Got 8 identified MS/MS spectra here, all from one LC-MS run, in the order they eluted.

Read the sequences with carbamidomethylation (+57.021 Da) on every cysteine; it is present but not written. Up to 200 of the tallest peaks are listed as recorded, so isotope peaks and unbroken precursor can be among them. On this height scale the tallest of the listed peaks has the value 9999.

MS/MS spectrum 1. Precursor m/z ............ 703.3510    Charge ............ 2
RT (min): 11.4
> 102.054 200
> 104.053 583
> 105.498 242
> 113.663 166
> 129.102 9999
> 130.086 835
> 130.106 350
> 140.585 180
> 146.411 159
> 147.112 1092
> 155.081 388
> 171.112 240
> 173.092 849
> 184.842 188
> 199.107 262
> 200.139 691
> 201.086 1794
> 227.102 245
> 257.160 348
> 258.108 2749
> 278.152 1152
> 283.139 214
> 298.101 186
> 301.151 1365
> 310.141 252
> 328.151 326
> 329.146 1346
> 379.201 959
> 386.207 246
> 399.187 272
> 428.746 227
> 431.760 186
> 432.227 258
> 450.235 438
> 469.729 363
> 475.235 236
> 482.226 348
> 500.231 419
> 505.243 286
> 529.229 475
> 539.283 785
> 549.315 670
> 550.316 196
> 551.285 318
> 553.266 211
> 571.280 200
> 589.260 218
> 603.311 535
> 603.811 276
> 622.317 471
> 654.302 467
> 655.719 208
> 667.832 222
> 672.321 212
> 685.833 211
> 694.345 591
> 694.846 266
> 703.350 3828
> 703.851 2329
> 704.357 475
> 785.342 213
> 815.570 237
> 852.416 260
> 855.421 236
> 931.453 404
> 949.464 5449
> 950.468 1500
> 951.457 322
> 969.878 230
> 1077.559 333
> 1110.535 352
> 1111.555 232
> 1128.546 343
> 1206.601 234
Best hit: AEGAKPTEATATMK (prob. 99%)
Peak identities: 147.112 = y1; 278.152 = y2; 379.201 = y3; 450.235 = y4; 551.285 = y5; 622.317 = y6; 852.416 = y8; 949.464 = y9; 475.235 = y9 2+; 1077.559 = y10; 539.283 = y10 2+; 603.311 = y12 2+; 667.832 = y13 2+; 201.086 = b2; 258.108 = b3; 329.146 = b4; 855.421 = b9; 1128.546 = b12; 129.102 = y1-H2O; 130.086 = y1-NH3; 432.227 = y4-H2O; 931.453 = y9-H2O; 469.729 = b10-H2O 2+; 1110.535 = b12-H2O; 173.092 = a2; 301.151 = a4; 694.345 = precursor-H2O 2+; 703.350 = precursor 2+; 171.112 = internal-PT-CO; 199.107 = internal-PT; 200.139 = internal-AK; 257.160 = internal-GAK; 310.141 = internal-PTE-H2O; 328.151 = internal-PTE; 399.187 = internal-PTEA; 500.231 = internal-PTEAT; 102.054 = imm. E; 104.053 = imm. M; 130.106 = y1-H2O iso1; 603.811 = y12 2+ iso1; 694.846 = precursor-H2O 2+ iso1; 703.851 = precursor 2+ iso1; 704.357 = precursor 2+ iso2; 950.468 = y9 iso1

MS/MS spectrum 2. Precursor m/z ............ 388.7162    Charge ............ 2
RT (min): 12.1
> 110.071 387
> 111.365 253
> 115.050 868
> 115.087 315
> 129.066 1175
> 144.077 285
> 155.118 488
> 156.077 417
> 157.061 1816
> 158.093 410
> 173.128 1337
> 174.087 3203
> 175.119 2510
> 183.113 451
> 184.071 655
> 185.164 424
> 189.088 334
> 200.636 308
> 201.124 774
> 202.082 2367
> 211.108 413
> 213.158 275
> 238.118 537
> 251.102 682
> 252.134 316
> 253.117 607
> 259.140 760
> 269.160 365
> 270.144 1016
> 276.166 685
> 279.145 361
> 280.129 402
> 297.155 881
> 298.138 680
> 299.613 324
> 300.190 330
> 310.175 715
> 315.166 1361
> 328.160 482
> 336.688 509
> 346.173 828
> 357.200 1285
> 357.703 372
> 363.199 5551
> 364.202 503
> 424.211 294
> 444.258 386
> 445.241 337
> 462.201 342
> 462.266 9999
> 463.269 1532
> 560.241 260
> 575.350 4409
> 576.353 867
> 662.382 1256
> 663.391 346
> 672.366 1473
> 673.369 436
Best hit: NSLVSTR (prob. 99%)
Peak identities: 175.119 = y1; 276.166 = y2; 363.199 = y3; 462.266 = y4; 575.350 = y5; 662.382 = y6; 202.082 = b2; 315.166 = b3; 158.093 = y1-NH3; 259.140 = y2-NH3; 346.173 = y3-NH3; 444.258 = y4-H2O; 445.241 = y4-NH3; 184.071 = b2-H2O; 297.155 = b3-H2O; 298.138 = b3-NH3; 174.087 = a2; 173.128 = internal-SL-CO; 183.113 = internal-SL-H2O; 185.164 = internal-LV-CO; 189.088 = internal-ST; 201.124 = internal-SL; 213.158 = internal-LV; 300.190 = internal-SLV; 364.202 = y3 iso1; 463.269 = y4 iso1; 576.353 = y5 iso1; 663.391 = y6 iso1

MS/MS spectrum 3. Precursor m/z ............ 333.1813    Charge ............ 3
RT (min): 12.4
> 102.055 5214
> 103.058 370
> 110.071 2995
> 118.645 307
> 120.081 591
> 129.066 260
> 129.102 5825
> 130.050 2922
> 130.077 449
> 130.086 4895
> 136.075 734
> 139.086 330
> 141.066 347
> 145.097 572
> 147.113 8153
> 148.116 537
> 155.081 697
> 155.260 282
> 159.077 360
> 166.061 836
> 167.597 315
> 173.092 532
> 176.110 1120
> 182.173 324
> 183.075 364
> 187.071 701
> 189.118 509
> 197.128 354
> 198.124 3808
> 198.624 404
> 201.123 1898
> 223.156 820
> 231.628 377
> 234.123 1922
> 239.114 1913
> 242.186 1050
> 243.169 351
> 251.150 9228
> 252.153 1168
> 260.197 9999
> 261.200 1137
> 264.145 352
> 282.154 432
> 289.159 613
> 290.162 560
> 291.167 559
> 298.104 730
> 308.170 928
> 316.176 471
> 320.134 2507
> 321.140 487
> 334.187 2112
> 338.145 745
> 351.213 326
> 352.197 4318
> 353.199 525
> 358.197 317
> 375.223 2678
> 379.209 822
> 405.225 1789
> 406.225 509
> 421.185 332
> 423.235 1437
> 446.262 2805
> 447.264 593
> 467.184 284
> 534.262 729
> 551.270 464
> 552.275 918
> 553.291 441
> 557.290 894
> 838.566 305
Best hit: LHTAEADLK (prob. 99%)
Peak identities: 147.113 = y1; 260.197 = y2; 375.223 = y3; 446.262 = y4; 251.150 = b2; 352.197 = b3; 423.235 = b4; 552.275 = b5; 129.102 = y1-H2O; 130.086 = y1-NH3; 242.186 = y2-H2O; 243.169 = y2-NH3; 358.197 = y3-NH3; 557.290 = y5-H2O; 167.597 = b3-H2O 2+; 405.225 = b4-H2O; 534.262 = b5-H2O; 223.156 = a2; 145.097 = internal-TA-CO; 155.081 = internal-TA-H2O; 159.077 = internal-AD-CO; 173.092 = internal-TA; 187.071 = internal-AD; 239.114 = internal-HT; 102.055 = imm. E; 110.071 = imm. H; 103.058 = imm. E iso1; 148.116 = y1 iso1; 252.153 = b2 iso1; 261.200 = y2 iso1; 353.199 = b3 iso1; 406.225 = b4-H2O iso1; 447.264 = y4 iso1

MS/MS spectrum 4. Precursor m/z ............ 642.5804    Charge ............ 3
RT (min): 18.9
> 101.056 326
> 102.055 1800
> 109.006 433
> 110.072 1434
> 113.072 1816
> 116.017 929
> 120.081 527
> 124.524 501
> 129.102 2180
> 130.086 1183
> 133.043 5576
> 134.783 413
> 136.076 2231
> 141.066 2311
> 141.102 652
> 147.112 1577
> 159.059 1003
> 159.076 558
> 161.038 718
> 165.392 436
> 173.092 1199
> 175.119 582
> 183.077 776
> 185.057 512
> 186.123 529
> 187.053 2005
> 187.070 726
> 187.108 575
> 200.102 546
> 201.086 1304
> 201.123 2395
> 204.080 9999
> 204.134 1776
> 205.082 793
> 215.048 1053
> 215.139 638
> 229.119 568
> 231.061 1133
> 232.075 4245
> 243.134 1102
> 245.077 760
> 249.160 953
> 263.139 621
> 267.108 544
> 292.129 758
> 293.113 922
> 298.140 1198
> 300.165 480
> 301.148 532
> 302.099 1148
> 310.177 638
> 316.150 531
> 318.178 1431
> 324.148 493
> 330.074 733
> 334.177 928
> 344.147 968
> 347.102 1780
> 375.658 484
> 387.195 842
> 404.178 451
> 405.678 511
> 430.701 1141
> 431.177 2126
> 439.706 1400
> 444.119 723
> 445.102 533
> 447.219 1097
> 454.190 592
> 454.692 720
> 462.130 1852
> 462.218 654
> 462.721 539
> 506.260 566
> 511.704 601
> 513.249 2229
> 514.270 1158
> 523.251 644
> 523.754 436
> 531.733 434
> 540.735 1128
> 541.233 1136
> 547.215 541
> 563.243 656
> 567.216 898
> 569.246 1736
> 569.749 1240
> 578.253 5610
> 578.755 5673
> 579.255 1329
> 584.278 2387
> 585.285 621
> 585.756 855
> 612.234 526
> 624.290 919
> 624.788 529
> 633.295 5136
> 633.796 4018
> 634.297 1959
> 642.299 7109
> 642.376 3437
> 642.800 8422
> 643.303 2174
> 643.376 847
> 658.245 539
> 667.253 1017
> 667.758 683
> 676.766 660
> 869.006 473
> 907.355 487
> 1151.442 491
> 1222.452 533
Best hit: CADDIEAEDCYHENGK (prob. 99%)
Peak identities: 147.112 = y1; 204.134 = y2; 318.178 = y3; 447.219 = y4; 584.278 = y5; 454.190 = y7 2+; 511.704 = y8 2+; 1151.442 = y9; 232.075 = b2; 347.102 = b3; 462.130 = b4; 129.102 = y1-H2O; 130.086 = y1-NH3; 186.123 = y2-H2O; 187.108 = y2-NH3; 300.165 = y3-H2O; 301.148 = y3-NH3; 567.216 = y9-H2O 2+; 667.253 = y11-H2O 2+; 444.119 = b4-H2O; 133.043 = a1; 204.080 = a2; 302.099 = internal-ADD; 344.147 = internal-DDI; 102.055 = imm. E; 110.072 = imm. H; 136.076 = imm. Y; 205.082 = a2 iso1; 585.285 = y5 iso1; 667.758 = y11-H2O 2+ iso1

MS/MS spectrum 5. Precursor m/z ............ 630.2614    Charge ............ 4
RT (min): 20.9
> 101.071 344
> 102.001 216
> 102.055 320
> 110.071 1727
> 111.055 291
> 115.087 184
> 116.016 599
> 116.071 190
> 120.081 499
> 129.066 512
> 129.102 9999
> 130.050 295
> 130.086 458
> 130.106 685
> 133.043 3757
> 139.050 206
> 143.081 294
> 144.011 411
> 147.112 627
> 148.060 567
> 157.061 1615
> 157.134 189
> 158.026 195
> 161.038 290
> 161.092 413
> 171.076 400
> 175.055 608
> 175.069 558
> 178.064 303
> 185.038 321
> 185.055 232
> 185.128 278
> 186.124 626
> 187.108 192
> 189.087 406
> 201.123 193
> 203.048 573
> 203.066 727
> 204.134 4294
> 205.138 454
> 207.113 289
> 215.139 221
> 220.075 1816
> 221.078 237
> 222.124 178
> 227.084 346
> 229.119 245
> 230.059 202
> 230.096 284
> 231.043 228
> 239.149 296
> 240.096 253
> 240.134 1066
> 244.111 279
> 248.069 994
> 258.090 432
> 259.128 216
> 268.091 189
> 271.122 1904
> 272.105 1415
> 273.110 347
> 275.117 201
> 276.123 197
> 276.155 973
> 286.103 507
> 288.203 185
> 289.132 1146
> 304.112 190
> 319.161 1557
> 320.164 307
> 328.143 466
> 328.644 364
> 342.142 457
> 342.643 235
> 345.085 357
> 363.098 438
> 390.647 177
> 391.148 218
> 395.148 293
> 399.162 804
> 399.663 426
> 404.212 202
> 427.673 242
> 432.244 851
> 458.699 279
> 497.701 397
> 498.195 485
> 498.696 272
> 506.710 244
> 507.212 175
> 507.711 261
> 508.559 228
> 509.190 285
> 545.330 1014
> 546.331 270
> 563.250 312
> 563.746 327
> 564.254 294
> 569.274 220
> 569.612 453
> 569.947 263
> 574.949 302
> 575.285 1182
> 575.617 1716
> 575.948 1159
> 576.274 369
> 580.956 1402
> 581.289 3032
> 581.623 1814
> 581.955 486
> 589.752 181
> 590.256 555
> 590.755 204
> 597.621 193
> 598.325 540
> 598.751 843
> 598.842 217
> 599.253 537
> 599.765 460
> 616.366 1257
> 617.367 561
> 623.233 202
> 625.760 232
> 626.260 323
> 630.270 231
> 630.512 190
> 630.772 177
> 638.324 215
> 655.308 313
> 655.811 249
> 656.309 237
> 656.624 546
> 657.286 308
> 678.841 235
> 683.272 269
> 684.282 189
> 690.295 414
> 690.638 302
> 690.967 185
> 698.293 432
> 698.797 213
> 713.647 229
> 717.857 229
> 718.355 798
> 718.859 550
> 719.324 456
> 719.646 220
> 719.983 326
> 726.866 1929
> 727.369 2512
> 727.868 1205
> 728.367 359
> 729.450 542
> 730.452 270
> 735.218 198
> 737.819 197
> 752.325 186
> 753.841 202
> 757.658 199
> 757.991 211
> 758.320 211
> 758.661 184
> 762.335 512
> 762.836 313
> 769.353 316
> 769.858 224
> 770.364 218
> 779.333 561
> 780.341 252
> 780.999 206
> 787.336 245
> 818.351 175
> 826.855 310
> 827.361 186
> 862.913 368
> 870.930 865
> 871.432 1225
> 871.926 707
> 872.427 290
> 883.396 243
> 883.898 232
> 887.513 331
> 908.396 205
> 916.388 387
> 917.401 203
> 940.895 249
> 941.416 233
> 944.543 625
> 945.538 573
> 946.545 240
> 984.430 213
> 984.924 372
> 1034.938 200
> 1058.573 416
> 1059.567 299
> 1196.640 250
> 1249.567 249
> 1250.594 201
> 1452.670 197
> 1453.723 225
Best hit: CSDSTSDLEKACTFHSCQQKE (prob. 99%)
Peak identities: 148.060 = y1; 276.155 = y2; 404.212 = y3; 779.333 = y6; 916.388 = y7; 458.699 = y7 2+; 698.293 = y11 2+; 762.335 = y12 2+; 508.559 = y12 3+; 826.855 = y13 2+; 883.396 = y14 2+; 984.430 = y16 2+; 656.624 = y16 3+; 1034.938 = y17 2+; 690.295 = y17 3+; 719.324 = y18 3+; 757.658 = y19 3+; 590.256 = y20 4+; 248.069 = b2; 363.098 = b3; 130.050 = y1-H2O; 259.128 = y2-NH3; 818.351 = y13-NH3 2+; 230.059 = b2-H2O; 345.085 = b3-H2O; 735.218 = b7-H2O; 133.043 = a1; 220.075 = a2; 625.760 = precursor-H2O 4+; 101.071 = imm. Q; 102.055 = imm. E; 110.071 = imm. H; 120.081 = imm. F; 221.078 = a2 iso1; 698.797 = y11 2+ iso1; 757.991 = y19 3+ iso1; 758.320 = y19 3+ iso2; 758.661 = y19 3+ iso3; 762.836 = y12 2+ iso1; 780.341 = y6 iso1; 827.361 = y13 2+ iso1; 883.898 = y14 2+ iso1; 984.924 = y16 2+ iso1

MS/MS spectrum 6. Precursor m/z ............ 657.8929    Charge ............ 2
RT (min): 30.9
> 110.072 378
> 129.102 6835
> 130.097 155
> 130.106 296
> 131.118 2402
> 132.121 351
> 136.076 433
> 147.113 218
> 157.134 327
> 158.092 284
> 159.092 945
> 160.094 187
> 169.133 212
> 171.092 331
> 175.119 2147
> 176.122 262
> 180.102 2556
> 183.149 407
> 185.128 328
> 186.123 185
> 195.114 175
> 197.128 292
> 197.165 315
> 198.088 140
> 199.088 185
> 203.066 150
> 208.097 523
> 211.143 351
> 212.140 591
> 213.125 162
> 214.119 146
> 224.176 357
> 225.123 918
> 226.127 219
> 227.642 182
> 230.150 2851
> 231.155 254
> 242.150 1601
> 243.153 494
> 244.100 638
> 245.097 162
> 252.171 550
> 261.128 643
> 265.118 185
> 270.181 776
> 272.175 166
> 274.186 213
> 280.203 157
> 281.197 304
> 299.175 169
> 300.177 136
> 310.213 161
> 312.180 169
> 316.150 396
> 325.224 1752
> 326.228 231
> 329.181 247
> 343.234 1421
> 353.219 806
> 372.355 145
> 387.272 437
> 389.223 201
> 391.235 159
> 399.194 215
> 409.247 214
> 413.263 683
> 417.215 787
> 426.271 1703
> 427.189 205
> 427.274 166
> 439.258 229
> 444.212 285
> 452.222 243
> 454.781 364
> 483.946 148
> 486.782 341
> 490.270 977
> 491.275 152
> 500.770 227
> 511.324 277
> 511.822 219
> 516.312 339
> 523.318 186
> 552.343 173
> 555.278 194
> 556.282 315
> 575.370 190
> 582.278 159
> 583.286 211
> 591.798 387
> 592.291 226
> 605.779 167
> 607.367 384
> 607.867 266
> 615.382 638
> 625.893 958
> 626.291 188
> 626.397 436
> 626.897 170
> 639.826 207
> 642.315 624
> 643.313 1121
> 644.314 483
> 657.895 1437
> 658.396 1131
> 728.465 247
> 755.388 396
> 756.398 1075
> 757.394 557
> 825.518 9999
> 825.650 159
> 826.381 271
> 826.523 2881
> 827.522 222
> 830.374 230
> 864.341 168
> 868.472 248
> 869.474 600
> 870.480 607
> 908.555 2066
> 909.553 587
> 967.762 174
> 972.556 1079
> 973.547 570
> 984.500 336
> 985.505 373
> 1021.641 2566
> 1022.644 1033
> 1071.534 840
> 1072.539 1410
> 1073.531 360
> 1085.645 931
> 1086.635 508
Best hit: TKLM[+15.9949]PIVEIVR (prob. 99%)
Peak identities: 175.119 = y1; 274.186 = y2; 387.272 = y3; 516.312 = y4; 615.382 = y5; 728.465 = y6; 825.518 = y7; 413.263 = y7 2+; 972.556 = y8; 486.782 = y8 2+; 1085.645 = y9; 607.367 = y10 2+; 230.150 = b2; 343.234 = b3; 490.270 = b4; 158.092 = y1-NH3; 908.555 = y8-CH4SO; 454.781 = y8-CH4SO 2+; 1021.641 = y9-CH4SO; 575.370 = y10-CH4SO 2+; 212.140 = b2-H2O; 213.125 = b2-NH3; 325.224 = b3-H2O; 426.271 = b4-CH4SO; 391.235 = b7-H2O 2+; 625.893 = precursor-CH4SO 2+; 657.895 = precursor 2+; 310.213 = internal-PIV; 389.223 = internal-KLM[+15.9949]; 439.258 = internal-PIVE; 552.343 = internal-PIVEI; 176.122 = y1 iso1; 231.155 = b2 iso1; 326.228 = b3-H2O iso1; 427.274 = b4-CH4SO iso1; 491.275 = b4 iso1; 607.867 = y10 2+ iso1; 626.397 = precursor-CH4SO 2+ iso1; 626.897 = precursor-CH4SO 2+ iso2; 658.396 = precursor 2+ iso1; 826.523 = y7 iso1; 827.522 = y7 iso2; 909.553 = y8-CH4SO iso1; 1022.644 = y9-CH4SO iso1
Likely also present: LQSDIISGWHR (2+, m/z 656.34): 242.150 = b2; 312.180 = y2; 329.181 = b3; 444.212 = b4; 555.278 = y4; 642.315 = y5

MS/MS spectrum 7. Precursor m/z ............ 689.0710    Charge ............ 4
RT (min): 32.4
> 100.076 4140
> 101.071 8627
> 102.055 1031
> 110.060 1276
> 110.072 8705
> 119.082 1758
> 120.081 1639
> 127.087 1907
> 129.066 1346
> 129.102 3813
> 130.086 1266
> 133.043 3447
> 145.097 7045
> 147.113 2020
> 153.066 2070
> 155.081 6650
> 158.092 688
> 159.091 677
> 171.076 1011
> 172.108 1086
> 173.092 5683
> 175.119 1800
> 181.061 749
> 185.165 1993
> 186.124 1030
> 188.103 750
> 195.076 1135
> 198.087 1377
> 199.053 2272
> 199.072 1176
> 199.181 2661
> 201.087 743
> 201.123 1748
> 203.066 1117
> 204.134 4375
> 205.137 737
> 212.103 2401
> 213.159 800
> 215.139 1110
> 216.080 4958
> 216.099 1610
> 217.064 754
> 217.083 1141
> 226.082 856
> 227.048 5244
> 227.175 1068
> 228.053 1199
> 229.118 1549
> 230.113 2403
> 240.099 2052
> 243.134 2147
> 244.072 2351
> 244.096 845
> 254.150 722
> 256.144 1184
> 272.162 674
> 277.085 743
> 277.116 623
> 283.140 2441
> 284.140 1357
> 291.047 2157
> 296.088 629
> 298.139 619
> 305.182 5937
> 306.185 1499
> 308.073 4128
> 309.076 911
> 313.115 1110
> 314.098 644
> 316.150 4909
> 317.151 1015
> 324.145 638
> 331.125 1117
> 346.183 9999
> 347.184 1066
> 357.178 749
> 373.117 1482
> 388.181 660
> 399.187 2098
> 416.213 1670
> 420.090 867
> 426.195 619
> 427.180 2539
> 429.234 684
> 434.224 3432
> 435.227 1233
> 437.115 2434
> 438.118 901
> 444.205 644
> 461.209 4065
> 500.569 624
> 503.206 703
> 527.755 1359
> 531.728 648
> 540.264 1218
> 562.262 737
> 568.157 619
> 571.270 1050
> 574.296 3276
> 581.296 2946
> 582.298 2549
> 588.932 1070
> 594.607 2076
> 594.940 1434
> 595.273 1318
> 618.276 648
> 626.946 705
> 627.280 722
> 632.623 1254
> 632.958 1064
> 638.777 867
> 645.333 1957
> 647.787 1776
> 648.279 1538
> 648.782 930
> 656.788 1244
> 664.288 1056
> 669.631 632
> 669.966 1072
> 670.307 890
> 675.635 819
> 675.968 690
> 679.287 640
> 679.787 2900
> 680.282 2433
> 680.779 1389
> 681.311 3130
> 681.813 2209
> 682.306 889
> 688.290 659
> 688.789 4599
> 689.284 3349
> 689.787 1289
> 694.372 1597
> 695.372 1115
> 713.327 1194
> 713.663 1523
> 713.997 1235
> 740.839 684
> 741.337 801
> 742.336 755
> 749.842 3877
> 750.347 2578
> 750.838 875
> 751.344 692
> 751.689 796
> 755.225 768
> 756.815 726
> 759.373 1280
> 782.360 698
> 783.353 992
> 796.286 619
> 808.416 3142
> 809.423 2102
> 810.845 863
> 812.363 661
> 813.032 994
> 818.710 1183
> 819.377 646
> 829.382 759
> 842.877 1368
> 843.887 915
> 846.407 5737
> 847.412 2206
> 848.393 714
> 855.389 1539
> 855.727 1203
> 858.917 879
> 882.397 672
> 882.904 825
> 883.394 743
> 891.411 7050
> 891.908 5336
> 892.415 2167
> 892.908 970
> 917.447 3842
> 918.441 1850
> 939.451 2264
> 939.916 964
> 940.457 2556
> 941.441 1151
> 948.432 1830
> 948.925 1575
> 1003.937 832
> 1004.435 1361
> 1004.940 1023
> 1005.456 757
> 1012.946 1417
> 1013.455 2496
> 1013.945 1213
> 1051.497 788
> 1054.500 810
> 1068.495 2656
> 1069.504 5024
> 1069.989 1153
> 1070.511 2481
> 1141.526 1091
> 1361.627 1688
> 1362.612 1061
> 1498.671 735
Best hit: ATQSDLIENPWHGYSHASNAIDGNR (prob. 99%)
Peak identities: 175.119 = y1; 346.183 = y3; 461.209 = y4; 574.296 = y5; 645.333 = y6; 759.373 = y7; 846.407 = y8; 917.447 = y9; 1054.500 = y10; 527.755 = y10 2+; 1141.526 = y11; 571.270 = y11 2+; 1361.627 = y13; 681.311 = y13 2+; 1498.671 = y14; 749.842 = y14 2+; 842.877 = y15 2+; 562.262 = y15 3+; 891.411 = y16 2+; 594.607 = y16 3+; 948.432 = y17 2+; 632.623 = y17 3+; 1012.946 = y18 2+; 675.635 = y18 3+; 713.327 = y19 3+; 173.092 = b2; 388.181 = b4; 503.206 = b5; 1069.504 = b10; 158.092 = y1-NH3; 829.382 = y8-NH3; 740.839 = y14-H2O 2+; 741.337 = y14-NH3 2+; 882.397 = y16-H2O 2+; 882.904 = y16-NH3 2+; 939.916 = y17-NH3 2+; 1003.937 = y18-H2O 2+; 1004.435 = y18-NH3 2+; 155.081 = b2-H2O; 283.140 = b3-H2O; 1051.497 = b10-H2O; 145.097 = a2; 298.139 = internal-SDL-H2O; 313.115 = internal-QSD-H2O; 316.150 = internal-SDL; 331.125 = internal-QSD; 357.178 = internal-IEN; 429.234 = internal-SDLI; 444.205 = internal-QSDL; 101.071 = imm. Q; 102.055 = imm. E; 110.072 = imm. H; 159.091 = imm. W; 317.151 = internal-SDL iso1; 347.184 = y3 iso1; 594.940 = y16 3+ iso1; 595.273 = y16 3+ iso2; 632.958 = y17 3+ iso1; 675.968 = y18 3+ iso1; 681.813 = y13 2+ iso1; 713.663 = y19 3+ iso1; 713.997 = y19 3+ iso2; 750.347 = y14 2+ iso1; 847.412 = y8 iso1; 891.908 = y16 2+ iso1; 892.415 = y16 2+ iso2; 948.925 = y17 2+ iso1; 1004.940 = y18-NH3 2+ iso1; 1013.455 = y18 2+ iso1; 1070.511 = b10 iso1
Likely also present: CM[+15.9949]EMNLFETGK (2+, m/z 688.29): 147.113 = y1; 204.134 = y2; 305.182 = y3; 308.073 = b2; 434.224 = y4; 437.115 = b3; 568.157 = b4; 581.296 = y5; 694.372 = y6; 808.416 = y7

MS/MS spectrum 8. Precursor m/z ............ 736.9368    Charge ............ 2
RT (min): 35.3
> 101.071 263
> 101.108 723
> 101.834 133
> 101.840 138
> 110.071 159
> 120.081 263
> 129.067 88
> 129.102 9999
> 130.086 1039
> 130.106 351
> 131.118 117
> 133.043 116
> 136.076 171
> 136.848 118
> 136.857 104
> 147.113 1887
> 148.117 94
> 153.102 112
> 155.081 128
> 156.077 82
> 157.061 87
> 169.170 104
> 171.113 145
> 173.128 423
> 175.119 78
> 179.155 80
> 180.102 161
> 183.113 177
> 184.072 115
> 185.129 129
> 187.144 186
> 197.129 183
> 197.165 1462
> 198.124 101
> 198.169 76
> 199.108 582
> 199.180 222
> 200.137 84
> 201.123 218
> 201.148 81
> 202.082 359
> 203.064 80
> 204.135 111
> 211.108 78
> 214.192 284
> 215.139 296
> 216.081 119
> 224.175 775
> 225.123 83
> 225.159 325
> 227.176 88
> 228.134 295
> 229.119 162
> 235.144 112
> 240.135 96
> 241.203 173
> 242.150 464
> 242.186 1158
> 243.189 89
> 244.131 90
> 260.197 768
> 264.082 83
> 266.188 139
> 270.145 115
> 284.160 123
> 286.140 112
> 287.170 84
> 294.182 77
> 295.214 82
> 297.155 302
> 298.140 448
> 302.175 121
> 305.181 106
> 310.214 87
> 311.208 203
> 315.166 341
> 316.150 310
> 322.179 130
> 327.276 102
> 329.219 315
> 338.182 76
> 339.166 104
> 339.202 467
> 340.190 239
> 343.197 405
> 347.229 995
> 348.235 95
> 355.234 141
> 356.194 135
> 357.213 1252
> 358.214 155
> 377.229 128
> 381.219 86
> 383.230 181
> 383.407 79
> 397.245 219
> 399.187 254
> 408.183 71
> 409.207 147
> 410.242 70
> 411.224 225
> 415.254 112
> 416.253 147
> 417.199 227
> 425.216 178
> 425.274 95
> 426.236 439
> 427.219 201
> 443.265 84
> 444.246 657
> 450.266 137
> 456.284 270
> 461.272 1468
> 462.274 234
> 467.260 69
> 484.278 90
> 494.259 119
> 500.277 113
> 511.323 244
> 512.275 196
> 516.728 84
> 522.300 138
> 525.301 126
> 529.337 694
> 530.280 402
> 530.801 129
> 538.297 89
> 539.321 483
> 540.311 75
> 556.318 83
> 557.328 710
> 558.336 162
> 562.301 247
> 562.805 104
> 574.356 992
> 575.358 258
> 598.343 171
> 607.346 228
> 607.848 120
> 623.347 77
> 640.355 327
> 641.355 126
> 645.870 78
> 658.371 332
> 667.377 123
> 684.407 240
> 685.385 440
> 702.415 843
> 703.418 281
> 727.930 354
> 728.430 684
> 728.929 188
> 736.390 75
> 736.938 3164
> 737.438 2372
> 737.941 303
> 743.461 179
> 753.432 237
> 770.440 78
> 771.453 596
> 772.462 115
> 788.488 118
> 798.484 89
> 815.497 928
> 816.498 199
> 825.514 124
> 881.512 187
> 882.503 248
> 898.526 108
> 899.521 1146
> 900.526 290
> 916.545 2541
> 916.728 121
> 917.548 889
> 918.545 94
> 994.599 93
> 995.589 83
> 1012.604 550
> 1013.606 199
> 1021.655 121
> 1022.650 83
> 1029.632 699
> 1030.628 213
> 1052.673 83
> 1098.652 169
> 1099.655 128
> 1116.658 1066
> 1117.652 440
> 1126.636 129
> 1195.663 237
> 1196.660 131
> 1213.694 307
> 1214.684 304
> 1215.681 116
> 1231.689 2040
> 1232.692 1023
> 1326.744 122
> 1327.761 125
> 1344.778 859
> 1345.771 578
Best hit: KLDSITLQINSLK (prob. 99%)
Peak identities: 147.113 = y1; 260.197 = y2; 347.229 = y3; 461.272 = y4; 574.356 = y5; 702.415 = y6; 815.497 = y7; 916.545 = y8; 1029.632 = y9; 1116.658 = y10; 1231.689 = y11; 1344.778 = y12; 242.186 = b2; 357.213 = b3; 444.246 = b4; 557.328 = b5; 658.371 = b6; 899.521 = b8; 450.266 = b8 2+; 1012.604 = b9; 1126.636 = b10; 607.346 = b11 2+; 129.102 = y1-H2O; 130.086 = y1-NH3; 443.265 = y4-H2O; 684.407 = y6-H2O; 685.385 = y6-NH3; 343.197 = y6-NH3 2+; 1098.652 = y10-H2O; 224.175 = b2-H2O; 225.159 = b2-NH3; 339.202 = b3-H2O; 340.190 = b3-NH3; 426.236 = b4-H2O; 427.219 = b4-NH3; 539.321 = b5-H2O; 377.229 = b7-H2O 2+; 881.512 = b8-H2O; 994.599 = b9-H2O; 1195.663 = b11-H2O; 598.343 = b11-H2O 2+; 101.108 = a1; 214.192 = a2; 329.219 = a3; 416.253 = a4; 529.337 = a5; 727.930 = precursor-H2O 2+; 728.430 = precursor-NH3 2+; 736.938 = precursor 2+; 173.128 = internal-SI-CO; 183.113 = internal-SI-H2O; 184.072 = internal-NS-H2O; 187.144 = internal-IT-CO; 197.129 = internal-IT-H2O; 200.137 = internal-IN-CO; 201.123 = internal-SI; 202.082 = internal-NS; 203.064 = internal-DS; 215.139 = internal-IT; 228.134 = internal-IN; 229.119 = internal-LD; 242.150 = internal-LQ; 297.155 = internal-INS-H2O; 298.140 = internal-LDS-H2O; 315.166 = internal-INS; 316.150 = internal-LDS; 355.234 = internal-LQI; 356.194 = internal-QIN; 415.254 = internal-SITL; 417.199 = internal-DSIT; 456.284 = internal-ITLQ; 101.071 = imm. Q; 130.106 = y1-H2O iso1; 148.117 = y1 iso1; 243.189 = b2 iso1; 348.235 = y3 iso1; 358.214 = b3 iso1; 462.274 = y4 iso1; 558.336 = b5 iso1; 575.358 = y5 iso1; 607.848 = b11 2+ iso1; 703.418 = y6 iso1; 728.929 = precursor-NH3 2+ iso1; 737.438 = precursor 2+ iso1; 737.941 = precursor 2+ iso2; 816.498 = y7 iso1; 900.526 = b8 iso1; 917.548 = y8 iso1; 918.545 = y8 iso2; 1013.606 = b9 iso1; 1030.628 = y9 iso1; 1099.655 = y10-H2O iso1; 1196.660 = b11-H2O iso1; 1232.692 = y11 iso1; 1345.771 = y12 iso1

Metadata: Taxonomy: Salmo salar. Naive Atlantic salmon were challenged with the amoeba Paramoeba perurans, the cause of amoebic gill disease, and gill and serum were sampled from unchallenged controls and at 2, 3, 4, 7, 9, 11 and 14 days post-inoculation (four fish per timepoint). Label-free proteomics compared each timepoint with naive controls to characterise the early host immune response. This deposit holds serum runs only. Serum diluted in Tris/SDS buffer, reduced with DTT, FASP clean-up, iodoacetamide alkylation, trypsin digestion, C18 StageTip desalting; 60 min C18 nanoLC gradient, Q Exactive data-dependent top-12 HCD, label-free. Sample details: material: blood serum. Proteins were proteolysed with trypsin. MS instrument: Q Exactive | fragmentation: HCD.